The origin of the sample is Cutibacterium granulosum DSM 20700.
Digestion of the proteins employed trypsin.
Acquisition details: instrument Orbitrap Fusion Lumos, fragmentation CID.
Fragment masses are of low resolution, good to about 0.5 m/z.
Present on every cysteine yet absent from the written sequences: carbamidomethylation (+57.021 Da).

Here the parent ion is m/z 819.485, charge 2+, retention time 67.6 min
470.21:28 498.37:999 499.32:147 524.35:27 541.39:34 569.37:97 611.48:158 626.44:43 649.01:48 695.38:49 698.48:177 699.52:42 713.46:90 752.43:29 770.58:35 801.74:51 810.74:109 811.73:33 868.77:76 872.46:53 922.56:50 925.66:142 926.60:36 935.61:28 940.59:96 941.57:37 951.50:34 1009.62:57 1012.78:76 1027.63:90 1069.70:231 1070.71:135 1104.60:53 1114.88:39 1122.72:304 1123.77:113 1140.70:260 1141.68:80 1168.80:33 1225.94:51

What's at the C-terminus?
Arginine (R).

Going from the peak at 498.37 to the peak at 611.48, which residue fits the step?
That is a gap of 113.11, so it matches leucine or isoleucine (L/I) (residue mass 113.08).

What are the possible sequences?
VLEAGVGSGGLSIPLLR - 0.99

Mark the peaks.
498.37 y4+, 1122.72 b13-H2O+, 1140.70 b13+, 1069.70 y11+, 698.48 y6+, 611.48 y5+, 499.32 y4+ iso1, 925.66 y9+, 1070.71 y11+ iso1, 1123.77 b13-H2O+ iso1, 810.74 prec-H2O++, 569.37 b6+, 940.59 b11+, 1027.63 b12+, 713.46 b8+, 1141.68 b13+ iso1, 868.77 y8+, 1012.78 y10+, 1009.62 b12-H2O+, 1225.94 y13+, 922.56 b11-H2O+, 695.38 b8-H2O+, 649.01 y14++, 626.44 b7+, 699.52 y6+ iso1, 941.57 b11+ iso1, 926.60 y9+ iso1, 541.39 a6+, 1168.80 y12+, 752.43 b9-H2O+, 470.21 b5+

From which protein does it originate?
Putative methyltransferase (H641_01483, U1F2M3), residues 331 to 347.

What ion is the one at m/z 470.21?
m/z 470.21: b5+, the first 5 residues (VLEAG), charge 1+.

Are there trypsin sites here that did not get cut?
Missed sites: 0.

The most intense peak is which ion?
The signal at m/z 498.37 corresponds to y4+, namely the last 4 residues (PLLR), charge 1+.